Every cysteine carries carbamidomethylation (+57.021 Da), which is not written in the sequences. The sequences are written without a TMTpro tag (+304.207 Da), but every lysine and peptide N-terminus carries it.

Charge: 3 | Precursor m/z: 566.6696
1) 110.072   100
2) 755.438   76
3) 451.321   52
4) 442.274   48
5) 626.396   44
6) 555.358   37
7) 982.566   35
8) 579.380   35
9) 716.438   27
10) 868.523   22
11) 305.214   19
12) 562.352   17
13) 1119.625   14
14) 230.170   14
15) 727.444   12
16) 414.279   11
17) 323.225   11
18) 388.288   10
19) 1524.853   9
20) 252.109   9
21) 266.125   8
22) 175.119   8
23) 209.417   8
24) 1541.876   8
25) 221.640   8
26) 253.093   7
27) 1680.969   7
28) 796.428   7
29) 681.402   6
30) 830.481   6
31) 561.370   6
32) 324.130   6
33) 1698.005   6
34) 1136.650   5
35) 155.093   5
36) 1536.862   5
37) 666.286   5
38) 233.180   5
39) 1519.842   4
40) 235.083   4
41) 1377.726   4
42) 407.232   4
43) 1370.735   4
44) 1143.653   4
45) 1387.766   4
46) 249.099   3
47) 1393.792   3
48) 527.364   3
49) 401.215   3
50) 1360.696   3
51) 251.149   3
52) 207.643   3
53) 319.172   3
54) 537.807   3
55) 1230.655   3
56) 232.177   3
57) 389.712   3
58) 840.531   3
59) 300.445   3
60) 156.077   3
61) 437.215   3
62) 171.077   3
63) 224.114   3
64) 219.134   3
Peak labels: 451.321 [y1], 579.380 [y2], 716.438 [y3], 830.481 [y4], 1143.653 [y7], 442.274 [b1], 221.640 [b1^2+], 555.358 [b2], 626.396 [b3], 755.438 [b4], 868.523 [b5], 982.566 [b6], 1119.625 [b7], 561.370 [y2-H2O], 562.352 [y2-NH3], 407.232 [y4-NH3^2+], 1230.655 [b8-NH3], 414.279 [a1], 527.364 [a2], 727.444 [a4], 840.531 [a5], 1698.005 [parent], 224.114 [internal-NH-CO], 252.109 [internal-NH], 266.125 [internal-HQ], 110.072 [imm(H)], 305.214 [intact tag]
Call: HLAELNHQK
P(correct): 0.99
Modified residues: only the fixed ones; Calculated monoisotopic mass: 1696.9870 Da; Mass error: -0.0 ppm; Matched intensity: 76%; Backbone bonds with an ion: 8 of 8; Protein: Prosaposin (PSAP, P07602); Protein positions: 144-152; Taxon: Homo sapiens; Observed mass: 1696.987 Da

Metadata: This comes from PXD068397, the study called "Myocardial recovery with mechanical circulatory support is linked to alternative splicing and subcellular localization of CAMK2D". Sampled organism(s): Homo sapiens. The study seeks molecular signatures of myocardial recovery (reverse remodeling) after left ventricular assist device support in heart failure. Paired pre- and post-LVAD myocardial samples from responders and non-responders, plus non-failing control hearts, were profiled by RNA-seq and TMT proteomics and phosphoproteomics, with follow-up in rodent cardiomyocytes and engineered heart tissues. Proteins were proteolysed with trypsin. Instrument: Q Exactive HF-X. Where isotope peaks gave a fragment's charge, it was converted to its singly charged m/z.